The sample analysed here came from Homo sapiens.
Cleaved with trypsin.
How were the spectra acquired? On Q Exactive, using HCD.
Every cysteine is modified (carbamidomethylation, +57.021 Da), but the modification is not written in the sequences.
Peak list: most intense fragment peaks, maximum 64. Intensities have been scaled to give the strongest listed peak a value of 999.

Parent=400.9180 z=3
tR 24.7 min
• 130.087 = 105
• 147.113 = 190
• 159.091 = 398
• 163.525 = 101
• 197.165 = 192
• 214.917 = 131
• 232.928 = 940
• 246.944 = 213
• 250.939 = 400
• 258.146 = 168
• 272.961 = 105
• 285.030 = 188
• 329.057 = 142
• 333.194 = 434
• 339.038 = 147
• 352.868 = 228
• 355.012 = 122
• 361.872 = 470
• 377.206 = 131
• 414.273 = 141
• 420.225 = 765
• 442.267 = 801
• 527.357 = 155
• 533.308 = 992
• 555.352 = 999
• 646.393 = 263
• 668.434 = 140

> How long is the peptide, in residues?
Residues: 10.

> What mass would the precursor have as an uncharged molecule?
1199.732 Da, calculated as (m/z − 1.00728) × 3.

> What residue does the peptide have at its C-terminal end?
Lysine, written K.

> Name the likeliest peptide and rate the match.
KEALLLLSWK, probability 99%

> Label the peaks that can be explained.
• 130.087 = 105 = y1-NH3
• 147.113 = 190 = y1
• 159.091 = 398 = immonium W
• 163.525 = 101 = ?
• 197.165 = 192 = ?
• 214.917 = 131 = ?
• 232.928 = 940 = ?
• 246.944 = 213 = ?
• 250.939 = 400 = ?
• 258.146 = 168 = b2
• 272.961 = 105 = ?
• 285.030 = 188 = ?
• 329.057 = 142 = ?
• 333.194 = 434 = y2
• 339.038 = 147 = ?
• 352.868 = 228 = ?
• 355.012 = 122 = ?
• 361.872 = 470 = ?
• 377.206 = 131 = ?
• 414.273 = 141 = a4
• 420.225 = 765 = y3
• 442.267 = 801 = b4
• 527.357 = 155 = a5
• 533.308 = 992 = y4
• 555.352 = 999 = b5
• 646.393 = 263 = y5
• 668.434 = 140 = b6

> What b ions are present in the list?
b2, b4, b5 and b6.

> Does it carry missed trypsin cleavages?
1: after K1.

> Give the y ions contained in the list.
y1, y2, y3, y4 and y5.